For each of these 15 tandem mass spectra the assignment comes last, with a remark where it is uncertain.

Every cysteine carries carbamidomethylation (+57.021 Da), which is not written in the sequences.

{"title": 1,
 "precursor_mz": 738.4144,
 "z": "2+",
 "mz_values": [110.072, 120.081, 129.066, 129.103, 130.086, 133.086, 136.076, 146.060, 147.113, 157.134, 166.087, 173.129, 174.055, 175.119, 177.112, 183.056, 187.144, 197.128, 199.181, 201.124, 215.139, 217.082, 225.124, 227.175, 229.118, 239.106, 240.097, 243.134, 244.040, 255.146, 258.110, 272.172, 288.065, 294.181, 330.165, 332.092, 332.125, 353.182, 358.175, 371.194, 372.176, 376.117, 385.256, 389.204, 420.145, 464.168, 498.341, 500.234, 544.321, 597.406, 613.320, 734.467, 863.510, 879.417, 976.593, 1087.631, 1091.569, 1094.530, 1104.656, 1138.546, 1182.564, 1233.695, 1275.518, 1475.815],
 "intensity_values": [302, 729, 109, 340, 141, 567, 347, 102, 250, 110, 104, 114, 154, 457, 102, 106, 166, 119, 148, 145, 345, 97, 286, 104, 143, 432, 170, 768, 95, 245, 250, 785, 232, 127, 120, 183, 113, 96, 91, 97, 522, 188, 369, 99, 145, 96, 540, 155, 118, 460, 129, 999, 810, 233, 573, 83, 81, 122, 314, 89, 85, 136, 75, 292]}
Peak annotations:
175.119  y1 +R
272.172  y2 +P
385.256  y3 +L
498.341  y4 +L
597.406  y5 +V
734.467  y6 +H
863.510  y7 +E
976.593  y8 +L
1104.656  y9 +Q
1233.695  y10 +E
243.134  b2 +(+27.99)-TL
372.176  b3 +E
500.234  b4 +Q
613.320  b5 +L
879.417  b7 +EH
1091.569  b9 +VL
255.146  y2-NH3
1087.631  y9-NH3
544.321  y9-NH3^2
225.124  b2-H2O
215.139  a2
1475.815  p
199.181  int(LL-CO)
227.175  int(LL)
240.097  int(EQ-H2O)
258.110  int(EQ)
353.182  int(LEQ-H2O)
371.194  int(LEQ)
110.072  immonium H
Proposed peptide: (+27.99)-TLEQLEHVLLPR - probable

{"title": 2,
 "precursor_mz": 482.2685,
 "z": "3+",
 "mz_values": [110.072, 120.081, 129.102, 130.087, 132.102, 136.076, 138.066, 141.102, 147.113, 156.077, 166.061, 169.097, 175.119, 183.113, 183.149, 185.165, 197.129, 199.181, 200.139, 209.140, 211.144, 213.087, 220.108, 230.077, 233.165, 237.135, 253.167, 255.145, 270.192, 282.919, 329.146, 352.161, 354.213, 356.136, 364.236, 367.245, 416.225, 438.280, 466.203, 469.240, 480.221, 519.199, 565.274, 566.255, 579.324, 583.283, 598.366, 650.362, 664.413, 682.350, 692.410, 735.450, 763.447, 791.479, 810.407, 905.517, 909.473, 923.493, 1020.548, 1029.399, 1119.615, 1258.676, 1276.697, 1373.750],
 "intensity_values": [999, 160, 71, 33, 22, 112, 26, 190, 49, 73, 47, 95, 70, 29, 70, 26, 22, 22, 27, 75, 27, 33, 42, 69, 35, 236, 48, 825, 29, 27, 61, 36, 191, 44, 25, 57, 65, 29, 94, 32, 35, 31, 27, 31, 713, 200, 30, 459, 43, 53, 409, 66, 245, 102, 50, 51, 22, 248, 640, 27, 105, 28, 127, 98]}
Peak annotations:
255.145  y2 +HV
354.213  y3 +V
469.240  y4 +D
583.283  y5 +N
682.350  y6 +V
1276.697  y11
1373.750  y12 +P
169.097  b2 +AP
438.280  b4 +IR
650.362  b6 +PD
763.447  b7 +L
237.135  y2-H2O
565.274  y5-H2O
566.255  y5-NH3
141.102  a2
735.450  a7
183.149  int(PI-CO)
211.144  int(PI)
213.087  int(PD)
230.077  int(ND)
270.192  int(IR)
329.146  int(VND)
352.161  int(DVH)
367.245  int(PIR)
466.203  int(NDVH)
579.324  int(PIRPD)
692.410  int(PIRPDL)
110.072  immonium H
Proposed peptide: APIRPDLVNDVHV - confident

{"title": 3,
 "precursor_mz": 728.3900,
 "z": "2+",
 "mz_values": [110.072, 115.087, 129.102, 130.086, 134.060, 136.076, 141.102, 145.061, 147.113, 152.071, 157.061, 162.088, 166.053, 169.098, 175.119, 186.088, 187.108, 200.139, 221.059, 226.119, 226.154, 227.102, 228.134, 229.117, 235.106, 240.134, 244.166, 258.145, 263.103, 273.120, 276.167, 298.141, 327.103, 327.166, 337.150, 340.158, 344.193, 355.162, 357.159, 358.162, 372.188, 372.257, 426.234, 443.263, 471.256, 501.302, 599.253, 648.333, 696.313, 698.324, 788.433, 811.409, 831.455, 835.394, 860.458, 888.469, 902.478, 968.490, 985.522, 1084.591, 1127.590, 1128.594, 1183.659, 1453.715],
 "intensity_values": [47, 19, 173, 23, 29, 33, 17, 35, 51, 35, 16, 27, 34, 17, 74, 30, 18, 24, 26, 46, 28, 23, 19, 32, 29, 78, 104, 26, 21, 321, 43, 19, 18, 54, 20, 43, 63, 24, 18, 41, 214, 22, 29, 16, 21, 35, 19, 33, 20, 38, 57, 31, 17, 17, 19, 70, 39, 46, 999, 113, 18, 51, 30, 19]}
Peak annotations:
175.119  y1 +R
831.455  y7
888.469  y8 +G
985.522  y9 +P
1084.591  y10 +V
1183.659  y11 +V
145.061  b2 +SG
273.120  b3 +Q
372.188  b4 +V
471.256  b5 +V
968.490  y9-NH3
355.162  b4-NH3
344.193  a4
443.263  a5
186.088  int(GQ)
200.139  int(QV-CO)
228.134  int(QV)
110.072  immonium H
136.076  immonium Y
Proposed peptide: SGQVVPGYGH(+15.99)AVLR - likely

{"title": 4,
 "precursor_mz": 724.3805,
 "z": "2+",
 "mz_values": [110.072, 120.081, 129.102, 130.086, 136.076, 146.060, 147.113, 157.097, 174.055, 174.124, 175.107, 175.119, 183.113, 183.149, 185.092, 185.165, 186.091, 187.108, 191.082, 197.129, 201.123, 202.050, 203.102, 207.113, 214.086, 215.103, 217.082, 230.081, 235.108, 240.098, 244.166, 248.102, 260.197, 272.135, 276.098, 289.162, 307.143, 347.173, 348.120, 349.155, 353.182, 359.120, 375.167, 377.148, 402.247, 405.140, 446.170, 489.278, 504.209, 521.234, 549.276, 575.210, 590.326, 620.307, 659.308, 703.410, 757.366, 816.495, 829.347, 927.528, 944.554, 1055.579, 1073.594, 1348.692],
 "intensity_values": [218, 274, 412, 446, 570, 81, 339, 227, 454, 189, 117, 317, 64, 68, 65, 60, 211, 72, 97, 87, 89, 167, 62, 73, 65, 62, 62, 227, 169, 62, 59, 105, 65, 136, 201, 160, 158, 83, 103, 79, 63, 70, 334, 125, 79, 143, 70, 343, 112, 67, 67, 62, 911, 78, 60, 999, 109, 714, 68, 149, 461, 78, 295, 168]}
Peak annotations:
175.119  y1 +R
289.162  y2 +N
402.247  y3 +I
489.278  y4 +S
590.326  y5 +T
703.410  y6 +L
816.495  y7 +L
944.554  y8 +Q
1073.594  y9 +E
1348.692  y11 +GW(+31.99)
157.097  b2 +VG
375.167  b3 +W(+31.99)
504.209  b4 +E
272.135  y2-NH3
927.528  y8-NH3
1055.579  y9-H2O
129.102  a2
347.173  a3
183.113  int(SI-H2O)
201.123  int(SI)
248.102  int(GW(+31.99)-CO)
276.098  int(GW(+31.99))
348.120  int(W(+31.99)E)
405.140  int(GW(+31.99)E)
Proposed peptide: VGW(+31.99)EQLLTSINR - probable

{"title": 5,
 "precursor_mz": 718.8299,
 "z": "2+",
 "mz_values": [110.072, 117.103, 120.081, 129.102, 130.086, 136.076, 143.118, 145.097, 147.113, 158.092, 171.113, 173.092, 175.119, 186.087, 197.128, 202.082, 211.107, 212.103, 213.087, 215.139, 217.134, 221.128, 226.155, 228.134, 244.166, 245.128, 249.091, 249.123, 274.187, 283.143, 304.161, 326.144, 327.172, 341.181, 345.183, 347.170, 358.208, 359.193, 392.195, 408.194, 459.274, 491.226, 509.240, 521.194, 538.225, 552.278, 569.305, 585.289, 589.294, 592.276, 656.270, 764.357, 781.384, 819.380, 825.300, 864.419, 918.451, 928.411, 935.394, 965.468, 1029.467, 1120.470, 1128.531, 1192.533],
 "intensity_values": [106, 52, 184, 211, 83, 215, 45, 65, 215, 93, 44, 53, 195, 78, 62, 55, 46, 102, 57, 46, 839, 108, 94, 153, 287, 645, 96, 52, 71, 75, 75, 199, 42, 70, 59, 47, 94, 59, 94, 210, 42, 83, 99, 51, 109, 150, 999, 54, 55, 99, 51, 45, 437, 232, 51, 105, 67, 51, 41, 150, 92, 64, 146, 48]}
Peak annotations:
147.113  y1 +K
244.166  y2 +P
358.208  y3 +N
569.305  y5 +PN
781.384  y7 +PD
928.411  y8 +M(+15.99)
1029.467  y9 +T
1192.533  y10 +Y
245.128  b2 +PF
408.194  b3 +Y
509.240  b4 +T
656.270  b5 +M(+15.99)
129.102  y1-H2O
130.086  y1-NH3
226.155  y2-H2O
341.181  y3-NH3
552.278  y5-NH3
764.357  y7-NH3
864.419  y8-CH4SO
965.468  y9-CH4SO
1128.531  y10-CH4SO
491.226  b4-H2O
592.276  b5-CH4SO
217.134  a2
212.103  int(PN)
213.087  int(PD)
249.091  int(TM(+15.99))
326.144  int(PNN)
538.225  int(PDPNN)
120.081  immonium F
136.076  immonium Y
Proposed peptide: PFYTM(+15.99)PDPNNPK - confident

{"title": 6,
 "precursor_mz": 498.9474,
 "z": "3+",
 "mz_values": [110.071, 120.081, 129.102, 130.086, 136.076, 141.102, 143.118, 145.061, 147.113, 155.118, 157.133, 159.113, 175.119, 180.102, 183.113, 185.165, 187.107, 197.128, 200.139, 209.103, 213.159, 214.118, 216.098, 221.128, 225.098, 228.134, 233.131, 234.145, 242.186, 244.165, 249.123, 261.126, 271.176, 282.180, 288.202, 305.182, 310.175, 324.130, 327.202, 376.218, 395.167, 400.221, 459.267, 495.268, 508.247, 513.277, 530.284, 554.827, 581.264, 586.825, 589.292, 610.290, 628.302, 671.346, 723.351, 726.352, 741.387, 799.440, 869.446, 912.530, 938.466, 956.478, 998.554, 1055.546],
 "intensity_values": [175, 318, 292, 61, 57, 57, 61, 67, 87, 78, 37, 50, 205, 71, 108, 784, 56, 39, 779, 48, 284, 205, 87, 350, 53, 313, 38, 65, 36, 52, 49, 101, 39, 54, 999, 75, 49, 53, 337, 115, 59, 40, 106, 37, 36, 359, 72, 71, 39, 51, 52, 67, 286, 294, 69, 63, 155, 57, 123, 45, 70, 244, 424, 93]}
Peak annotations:
147.113  y1 +K
234.145  y2 +S
305.182  y3 +A
376.218  y4 +A
513.277  y5 +H
628.302  y6 +N(+0.98)
741.387  y7 +L
869.446  y9 +GA
956.478  y10 +S
1055.546  y11 +V
213.159  b2 +IV
327.202  b3 +N
129.102  y1-H2O
130.086  y1-NH3
180.102  y4-NH3^2
495.268  y5-H2O
610.290  y6-H2O
938.466  y10-H2O
310.175  b3-NH3
586.825  b12-H2O^2
185.165  a2
216.098  int(SGA)
324.130  int(N(+0.98)HA)
395.167  int(N(+0.98)HAA)
110.071  immonium H
Proposed peptide: IVNIVSGALN(+0.98)HAASK - confident

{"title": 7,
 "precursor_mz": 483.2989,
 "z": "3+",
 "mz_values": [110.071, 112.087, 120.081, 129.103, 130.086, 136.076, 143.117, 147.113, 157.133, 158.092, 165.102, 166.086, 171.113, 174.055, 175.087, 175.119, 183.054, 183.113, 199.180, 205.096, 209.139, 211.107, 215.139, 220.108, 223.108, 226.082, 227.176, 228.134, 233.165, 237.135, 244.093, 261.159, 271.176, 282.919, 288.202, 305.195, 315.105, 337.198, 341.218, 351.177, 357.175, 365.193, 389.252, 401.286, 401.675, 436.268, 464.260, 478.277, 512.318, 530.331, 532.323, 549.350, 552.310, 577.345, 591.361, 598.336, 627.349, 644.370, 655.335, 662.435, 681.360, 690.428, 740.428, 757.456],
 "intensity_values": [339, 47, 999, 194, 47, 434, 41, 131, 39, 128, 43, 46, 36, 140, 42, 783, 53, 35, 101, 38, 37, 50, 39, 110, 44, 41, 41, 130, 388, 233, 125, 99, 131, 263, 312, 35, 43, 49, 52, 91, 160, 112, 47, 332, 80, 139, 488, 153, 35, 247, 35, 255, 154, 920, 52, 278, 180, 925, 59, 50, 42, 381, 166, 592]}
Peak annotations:
175.119  y1 +R
288.202  y2 +L
401.286  y3 +L
530.331  y4 +E
644.370  y5 +N
757.456  y6 +L
237.135  b2 +VH
351.177  b4 +GG
464.260  b5 +L
577.345  b6 +L
690.428  b7 +I
158.092  y1-NH3
271.176  y2-NH3
512.318  y4-H2O
627.349  y5-NH3
740.428  y6-NH3
209.139  a2
436.268  a5
549.350  a6
662.435  a7
143.117  int(GL-CO)
171.113  int(GL)
199.180  int(LL-CO)
226.082  int(NE-H2O)
227.176  int(LL)
228.134  int(LN)
244.093  int(NE)
341.218  int(ILN)
357.175  int(LNE)
365.193  int(HGGL)
110.071  immonium H
112.087  immonium R-NH3
Proposed peptide: VHGGLLILNELLR selected as M+1 - confident

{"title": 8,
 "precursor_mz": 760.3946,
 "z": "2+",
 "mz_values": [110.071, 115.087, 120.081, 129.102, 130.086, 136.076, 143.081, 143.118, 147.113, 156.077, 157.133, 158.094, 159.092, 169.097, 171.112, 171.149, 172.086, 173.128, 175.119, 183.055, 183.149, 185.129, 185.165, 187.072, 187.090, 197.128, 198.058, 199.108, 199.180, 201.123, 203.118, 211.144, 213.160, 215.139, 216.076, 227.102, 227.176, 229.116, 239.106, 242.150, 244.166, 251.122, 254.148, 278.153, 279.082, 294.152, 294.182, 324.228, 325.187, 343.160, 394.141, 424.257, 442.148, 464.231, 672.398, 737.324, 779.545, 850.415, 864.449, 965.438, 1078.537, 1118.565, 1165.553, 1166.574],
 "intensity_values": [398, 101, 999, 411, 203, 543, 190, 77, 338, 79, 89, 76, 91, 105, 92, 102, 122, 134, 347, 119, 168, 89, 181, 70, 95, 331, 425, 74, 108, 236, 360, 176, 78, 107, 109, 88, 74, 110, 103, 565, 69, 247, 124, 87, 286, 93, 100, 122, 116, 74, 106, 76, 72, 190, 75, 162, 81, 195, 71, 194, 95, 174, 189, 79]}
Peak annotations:
147.113  y1 +K
278.153  y2 +M
464.231  y3 +W
737.324  y6 +GSE
850.415  y7 +L
965.438  y8 +D
1165.553  y10 +SI
143.081  b2 +AA
242.150  b3 +V
129.102  y1-H2O
130.086  y1-NH3
424.257  b5-H2O
115.087  a2
159.092  immonium W
Proposed peptide: AAVISIDLGSEWMK - confident

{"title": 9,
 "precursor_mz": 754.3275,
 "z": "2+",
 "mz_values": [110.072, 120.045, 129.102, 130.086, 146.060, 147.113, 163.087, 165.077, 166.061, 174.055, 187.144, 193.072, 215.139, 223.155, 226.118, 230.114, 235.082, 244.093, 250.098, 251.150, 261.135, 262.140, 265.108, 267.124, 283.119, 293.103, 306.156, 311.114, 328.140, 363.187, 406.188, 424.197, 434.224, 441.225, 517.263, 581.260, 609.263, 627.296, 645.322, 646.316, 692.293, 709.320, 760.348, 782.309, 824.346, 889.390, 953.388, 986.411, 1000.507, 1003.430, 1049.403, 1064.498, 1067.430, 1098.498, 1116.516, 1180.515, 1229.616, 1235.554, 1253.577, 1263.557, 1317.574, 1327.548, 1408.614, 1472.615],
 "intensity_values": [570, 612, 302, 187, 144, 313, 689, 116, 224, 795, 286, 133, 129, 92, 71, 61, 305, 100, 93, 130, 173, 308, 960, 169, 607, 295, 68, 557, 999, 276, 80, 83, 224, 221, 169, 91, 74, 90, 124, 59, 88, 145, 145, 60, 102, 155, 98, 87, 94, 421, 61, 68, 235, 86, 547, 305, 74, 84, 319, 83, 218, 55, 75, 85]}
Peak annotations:
147.113  y1 +K
262.140  y2 +D
363.187  y3 +T
434.224  y4 +A
581.260  y5 +M(+15.99)
709.320  y6 +Q
824.346  y7 +D
953.388  y8 +E
1067.430  y9 +N
1180.515  y10 +L
1317.574  y11 +H
328.140  b2 +W(+3.99)H
441.225  b3 +L
129.102  y1-H2O
130.086  y1-NH3
517.263  y5-CH4SO
645.322  y6-CH4SO
692.293  y6-NH3
760.348  y7-CH4SO
889.390  y8-CH4SO
1003.430  y9-CH4SO
1116.516  y10-CH4SO
1253.577  y11-CH4SO
782.309  b6-NH3
163.087  a1
110.072  immonium H
Proposed peptide: W(+3.99)HLNEDQM(+15.99)ATDK - probable

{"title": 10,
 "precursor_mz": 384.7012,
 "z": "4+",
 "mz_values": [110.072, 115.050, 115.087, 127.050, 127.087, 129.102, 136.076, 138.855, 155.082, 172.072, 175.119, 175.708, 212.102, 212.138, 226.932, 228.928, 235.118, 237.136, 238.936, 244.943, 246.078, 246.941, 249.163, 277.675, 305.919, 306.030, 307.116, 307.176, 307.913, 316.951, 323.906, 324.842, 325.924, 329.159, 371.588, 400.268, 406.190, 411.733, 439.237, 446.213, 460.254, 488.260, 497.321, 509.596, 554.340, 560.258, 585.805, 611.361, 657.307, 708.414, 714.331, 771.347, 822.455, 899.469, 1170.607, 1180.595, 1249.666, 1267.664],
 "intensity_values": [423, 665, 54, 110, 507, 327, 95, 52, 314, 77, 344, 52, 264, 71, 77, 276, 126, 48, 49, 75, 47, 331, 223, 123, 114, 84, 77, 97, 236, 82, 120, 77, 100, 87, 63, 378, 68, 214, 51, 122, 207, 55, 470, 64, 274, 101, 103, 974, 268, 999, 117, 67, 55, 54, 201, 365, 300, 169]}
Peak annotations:
175.119  y1 +R
400.268  y3 +PK
497.321  y4 +P
249.163  y4^2
554.340  y5 +G
277.675  y5^2
611.361  y6 +G
708.414  y7 +P
822.455  y9 +GG
411.733  y9^2
460.254  y10^2 +P
307.176  y10^3
1170.607  y13 +HGG
585.805  y13^2
1267.664  y14 +P
115.050  b2 +GG
172.072  b3 +G
560.258  b7
714.331  b9 +GP
771.347  b10 +G
127.087  int(GP-CO)
155.082  int(GP)
212.102  int(GGP)
235.118  int(PH)
446.213  int(PPHGG)
110.072  immonium H
Proposed peptide: GGGPPHGGPGGPGGPPKR - confident

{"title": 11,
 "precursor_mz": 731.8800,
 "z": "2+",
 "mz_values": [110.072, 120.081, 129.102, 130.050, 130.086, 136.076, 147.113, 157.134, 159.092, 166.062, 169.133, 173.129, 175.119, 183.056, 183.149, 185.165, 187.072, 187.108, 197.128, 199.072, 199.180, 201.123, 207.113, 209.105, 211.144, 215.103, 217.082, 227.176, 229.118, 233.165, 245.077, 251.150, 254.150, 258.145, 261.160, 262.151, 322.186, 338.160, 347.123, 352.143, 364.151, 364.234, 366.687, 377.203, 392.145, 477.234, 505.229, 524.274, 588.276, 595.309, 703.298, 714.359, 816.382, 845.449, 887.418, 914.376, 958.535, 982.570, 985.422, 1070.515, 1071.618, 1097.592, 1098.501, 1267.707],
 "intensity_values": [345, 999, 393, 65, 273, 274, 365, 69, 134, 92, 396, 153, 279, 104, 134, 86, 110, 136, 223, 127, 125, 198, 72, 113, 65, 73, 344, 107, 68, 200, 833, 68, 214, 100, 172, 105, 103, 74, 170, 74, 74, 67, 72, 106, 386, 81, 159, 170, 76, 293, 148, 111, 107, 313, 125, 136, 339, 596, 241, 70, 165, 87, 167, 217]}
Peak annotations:
147.113  y1 +K
377.203  y3 +TE
524.274  y4 +F
595.309  y5 +A
366.687  y6^2 +H
845.449  y7 +L
958.535  y8 +L
1071.618  y9 +L
245.077  b2 +N(+0.98)E
392.145  b3 +F
505.229  b4 +L
129.102  y1-H2O
130.086  y1-NH3
258.145  y2-H2O
217.082  a2
364.151  a3
477.234  a4
199.180  int(LL-CO)
209.105  int(HA)
227.176  int(LL)
233.165  int(FL-CO)
251.150  int(LH)
261.160  int(FL)
322.186  int(LHA)
364.234  int(LLH)
110.072  immonium H
120.081  immonium F
Proposed peptide: N(+0.98)EFLLLHAFTEK - confident

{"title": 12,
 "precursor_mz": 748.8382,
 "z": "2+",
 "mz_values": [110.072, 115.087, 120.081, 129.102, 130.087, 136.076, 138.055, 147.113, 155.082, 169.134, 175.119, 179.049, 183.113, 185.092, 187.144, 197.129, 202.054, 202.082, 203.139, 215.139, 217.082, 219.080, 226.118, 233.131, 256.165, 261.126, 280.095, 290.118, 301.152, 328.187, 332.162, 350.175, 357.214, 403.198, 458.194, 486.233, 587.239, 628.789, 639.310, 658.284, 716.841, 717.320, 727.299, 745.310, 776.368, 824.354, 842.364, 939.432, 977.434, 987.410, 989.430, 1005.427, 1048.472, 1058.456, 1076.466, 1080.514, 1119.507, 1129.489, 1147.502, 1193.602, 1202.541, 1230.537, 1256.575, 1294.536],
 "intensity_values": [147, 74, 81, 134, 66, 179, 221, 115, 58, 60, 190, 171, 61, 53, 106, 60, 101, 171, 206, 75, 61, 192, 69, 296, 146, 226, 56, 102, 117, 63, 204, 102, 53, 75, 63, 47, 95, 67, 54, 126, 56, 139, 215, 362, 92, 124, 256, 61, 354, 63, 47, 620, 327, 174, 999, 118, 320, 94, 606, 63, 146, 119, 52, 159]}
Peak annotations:
203.139  y2 +LA
350.175  y3 +M(+15.99)
458.194  b4
587.239  b5 +E
658.284  b6 +A
745.310  b7 +S
842.364  b8 +P
1005.427  b9 +Y
1076.466  b10 +A
1147.502  b11 +A
1294.536  b12 +M(+15.99)
332.162  y3-H2O
357.214  y4-CH4SO
403.198  y4-H2O
727.299  b7-H2O
824.354  b8-H2O
987.410  b9-H2O
1058.456  b10-H2O
1129.489  b11-H2O
1230.537  b12-CH4SO
717.320  a7
977.434  a9
1048.472  a10
1119.507  a11
716.841  p-CH4SO^2
185.092  int(SP)
219.080  int(AM(+15.99))
233.131  int(PY-CO)
261.126  int(PY)
290.118  int(AAM(+15.99))
136.076  immonium Y
Proposed peptide: ADRDEASPYAAM(+15.99)LA - confident

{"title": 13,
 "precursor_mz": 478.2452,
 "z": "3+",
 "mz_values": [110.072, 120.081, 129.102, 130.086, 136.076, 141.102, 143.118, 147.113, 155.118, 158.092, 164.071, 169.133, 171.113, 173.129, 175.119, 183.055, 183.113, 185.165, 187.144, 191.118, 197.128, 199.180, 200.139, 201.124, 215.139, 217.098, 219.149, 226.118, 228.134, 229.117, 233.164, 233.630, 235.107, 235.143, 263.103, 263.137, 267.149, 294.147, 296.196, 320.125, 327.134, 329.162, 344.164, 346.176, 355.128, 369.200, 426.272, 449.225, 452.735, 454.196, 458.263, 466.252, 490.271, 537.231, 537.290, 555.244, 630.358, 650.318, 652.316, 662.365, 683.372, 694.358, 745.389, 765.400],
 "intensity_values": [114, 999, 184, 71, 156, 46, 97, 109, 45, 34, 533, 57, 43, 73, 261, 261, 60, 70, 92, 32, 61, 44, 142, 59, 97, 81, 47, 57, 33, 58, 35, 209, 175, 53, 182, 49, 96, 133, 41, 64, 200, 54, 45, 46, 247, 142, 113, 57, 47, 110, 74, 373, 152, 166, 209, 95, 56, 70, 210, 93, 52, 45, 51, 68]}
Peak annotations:
175.119  y1 +R
369.200  y3 +GH
466.252  y4 +P
233.630  y4^2
537.290  y5 +A
652.316  y6 +D
765.400  y7 +I
490.271  y9^2 +TI
355.128  b2 +(+27.99)-YY
454.196  b3 +V
555.244  b4 +T
158.092  y1-NH3
449.225  y4-NH3
537.231  b4-H2O
650.318  b5-H2O
164.071  a1
327.134  a2
173.129  int(VT-CO)
183.113  int(VT-H2O)
187.144  int(TI-CO)
197.128  int(TI-H2O)
201.124  int(VT)
215.139  int(TI)
226.118  int(APG)
229.117  int(ID)
235.143  int(YV-CO)
263.137  int(YV)
110.072  immonium H
136.076  immonium Y
Proposed peptide: (+27.99)-YYVTIIDAPGHR - probable

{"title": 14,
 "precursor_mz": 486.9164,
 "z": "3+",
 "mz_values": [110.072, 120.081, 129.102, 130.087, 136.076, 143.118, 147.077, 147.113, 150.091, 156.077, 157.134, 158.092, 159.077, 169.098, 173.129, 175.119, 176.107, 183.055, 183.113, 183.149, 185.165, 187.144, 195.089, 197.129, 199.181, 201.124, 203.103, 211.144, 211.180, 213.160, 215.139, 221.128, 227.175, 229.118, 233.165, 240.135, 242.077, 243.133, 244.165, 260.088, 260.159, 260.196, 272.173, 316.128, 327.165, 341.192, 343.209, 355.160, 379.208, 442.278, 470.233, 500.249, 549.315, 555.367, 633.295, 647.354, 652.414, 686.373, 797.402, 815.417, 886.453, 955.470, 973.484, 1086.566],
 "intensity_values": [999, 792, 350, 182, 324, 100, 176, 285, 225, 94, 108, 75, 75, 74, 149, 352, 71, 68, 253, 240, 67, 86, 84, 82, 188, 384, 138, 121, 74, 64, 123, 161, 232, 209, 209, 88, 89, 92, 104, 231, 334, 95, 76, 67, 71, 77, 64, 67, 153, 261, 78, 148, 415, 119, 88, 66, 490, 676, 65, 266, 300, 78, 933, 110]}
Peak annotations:
175.119  y1 +R
379.208  y3 +GF
549.315  y5 +GI
686.373  y6 +H
815.417  y7 +E
886.453  y8 +A
973.484  y9 +S
1086.566  y10 +I
229.118  b2 +LN(+0.98)
158.092  y1-NH3
797.402  y7-H2O
955.470  y9-H2O
355.160  b4-H2O
201.124  a2
159.077  int(SA)
195.089  int(HG)
242.077  int(N(+0.98)GS-H2O)
260.088  int(N(+0.98)GS)
110.072  immonium H
120.081  immonium F
Proposed peptide: LN(+0.98)GSISAEHGIGFR - confident

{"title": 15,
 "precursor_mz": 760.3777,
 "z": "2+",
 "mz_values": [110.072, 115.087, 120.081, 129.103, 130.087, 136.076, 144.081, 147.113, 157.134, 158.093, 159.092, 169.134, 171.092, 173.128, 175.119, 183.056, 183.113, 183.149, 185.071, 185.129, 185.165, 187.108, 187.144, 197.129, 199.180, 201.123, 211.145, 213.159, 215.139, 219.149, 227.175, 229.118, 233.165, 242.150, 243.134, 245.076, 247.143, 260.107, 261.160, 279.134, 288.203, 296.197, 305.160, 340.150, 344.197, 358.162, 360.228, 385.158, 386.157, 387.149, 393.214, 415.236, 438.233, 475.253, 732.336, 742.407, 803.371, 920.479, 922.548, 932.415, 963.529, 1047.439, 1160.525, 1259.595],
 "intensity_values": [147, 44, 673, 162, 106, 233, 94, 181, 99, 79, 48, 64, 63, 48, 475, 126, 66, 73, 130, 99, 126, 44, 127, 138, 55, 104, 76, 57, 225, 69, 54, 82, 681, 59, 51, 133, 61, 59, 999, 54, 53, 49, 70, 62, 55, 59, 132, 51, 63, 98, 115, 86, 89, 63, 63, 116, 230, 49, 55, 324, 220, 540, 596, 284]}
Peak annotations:
175.119  y1 +R
732.336  y6
803.371  y7 +A
932.415  y8 +E
1047.439  y9 +D
1160.525  y10 +L
1259.595  y11 +V
261.160  b2 +LF
360.228  b3 +V
158.093  y1-NH3
358.162  y6-NH3^2
233.165  a2
173.128  int(LS-CO)
183.113  int(LS-H2O)
185.165  int(VL-CO)
201.123  int(LS)
213.159  int(VL)
219.149  int(FV-CO)
229.118  int(LD)
245.076  int(DE)
247.143  int(FV)
475.253  int(FVLD)
120.081  immonium F
Proposed peptide: LFVLDEAD(-18.01)EMLSR - possible; LFVLDEADE(-18.01)MLSR - unlikely; LFVLDEADEMLS(-18.01)R - unlikely
Too few site-determining ions to place the modification firmly.

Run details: Organisms in this study: Spodoptera frugiperda and Trichoplusia ni. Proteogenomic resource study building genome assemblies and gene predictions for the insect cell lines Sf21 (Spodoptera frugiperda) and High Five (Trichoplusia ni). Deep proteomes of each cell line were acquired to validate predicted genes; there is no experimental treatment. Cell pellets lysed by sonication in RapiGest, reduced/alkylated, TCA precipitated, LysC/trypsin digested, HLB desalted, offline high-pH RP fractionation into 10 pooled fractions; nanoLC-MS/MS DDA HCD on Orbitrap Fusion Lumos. The digest was prepared with trypsin. Note that fragments of known charge are reported as if singly charged.